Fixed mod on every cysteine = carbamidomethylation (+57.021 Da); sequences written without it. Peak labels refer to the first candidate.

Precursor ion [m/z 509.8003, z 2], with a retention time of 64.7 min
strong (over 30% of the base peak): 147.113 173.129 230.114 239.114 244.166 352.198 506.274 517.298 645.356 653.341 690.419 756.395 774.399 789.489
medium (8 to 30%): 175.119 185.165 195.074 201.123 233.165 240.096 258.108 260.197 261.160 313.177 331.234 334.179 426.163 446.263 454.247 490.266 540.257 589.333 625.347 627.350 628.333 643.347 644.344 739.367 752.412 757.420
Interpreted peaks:
147.113	y1
244.166	y2
690.419	y6
789.489	y7
230.114	b2
644.344	b6-H2O
757.420	b7-H2O
334.179	int. SVF
Putative peptide: TQVSVFLPK [99%]
Modifications: none
Error: +0.2 ppm
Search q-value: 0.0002
Protein: Serpin family B member 9 (SERPINB9, F6Q447)
Position in protein: 300-308
Organism: Bos taurus
Stretches of unproven order: T1-Q2, S4-L7
Probably co-isolated: THLPGFVEQADALK (3+), giving b2 239.114, y2 260.197, y3 331.234, b3 352.198, y4 446.263, b5 506.274, y5 517.298, y6 645.356, b6 653.341, b7 752.412, y7 774.399

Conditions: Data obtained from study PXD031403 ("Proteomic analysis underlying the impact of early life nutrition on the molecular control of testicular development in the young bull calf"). Organism: Bos taurus. Sample details: material: testes parenchyma. Cleavage enzyme: trypsin. Mass spectrometer Q Exactive, fragmentation HCD.